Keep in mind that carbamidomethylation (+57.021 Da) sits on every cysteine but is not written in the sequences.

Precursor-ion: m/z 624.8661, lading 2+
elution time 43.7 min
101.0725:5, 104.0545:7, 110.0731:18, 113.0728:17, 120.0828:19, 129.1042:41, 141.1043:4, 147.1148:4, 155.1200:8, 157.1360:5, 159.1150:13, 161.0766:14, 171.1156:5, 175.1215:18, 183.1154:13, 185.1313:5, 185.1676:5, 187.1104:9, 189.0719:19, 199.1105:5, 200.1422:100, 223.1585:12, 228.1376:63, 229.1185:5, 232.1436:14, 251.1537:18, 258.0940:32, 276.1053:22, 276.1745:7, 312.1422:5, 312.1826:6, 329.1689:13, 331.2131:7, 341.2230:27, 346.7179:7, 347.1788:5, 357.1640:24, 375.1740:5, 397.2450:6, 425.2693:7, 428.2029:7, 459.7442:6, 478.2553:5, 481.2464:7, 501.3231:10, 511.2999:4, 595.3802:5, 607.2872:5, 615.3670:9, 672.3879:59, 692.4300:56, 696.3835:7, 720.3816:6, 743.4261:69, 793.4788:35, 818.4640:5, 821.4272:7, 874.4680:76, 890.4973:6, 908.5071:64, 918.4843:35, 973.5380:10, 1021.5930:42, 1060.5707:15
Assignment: NLIDTPGIIHR
Match confidence: 99%
Other possibilities: none found
Mods: none
Precursor mass error: +15.2 ppm
Intensity explained: 40%
Cleavages seen: 8 of 10
Measured neutral mass: 1247.718 Da
Order taken from the database: N1-L2, G7-I8
Ion assignments: 175.1215 is y1 | 312.1826 is y2 | 425.2693 is y3 | 595.3802 is y5 | 692.4300 is y6 | 346.7179 is y6++ | 793.4788 is y7 | 397.2450 is y7++ | 908.5071 is y8 | 1021.5930 is y9 | 511.2999 is y9++ | 228.1376 is b2 | 341.2230 is b3 | 890.4973 is y8-H2O | 200.1422 is a2 | 110.0731 is imm H
Apparently also in the isolation window: GMSVMAGNGLVGR [z=2] - 189.0719 is b2 | 232.1436 is y2 | 276.1053 is b3 | 331.2131 is y3 | 375.1740 is b4 | 501.3231 is y5 | 615.3670 is y6 | 672.3879 is y7 | 743.4261 is y8 | 874.4680 is y9 | 973.5380 is y10 | 1060.5707 is y11

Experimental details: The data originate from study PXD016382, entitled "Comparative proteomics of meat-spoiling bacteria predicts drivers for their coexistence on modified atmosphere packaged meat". The peptides come from proteins digested with trypsin. Acquired on Q Exactive HF-X with HCD.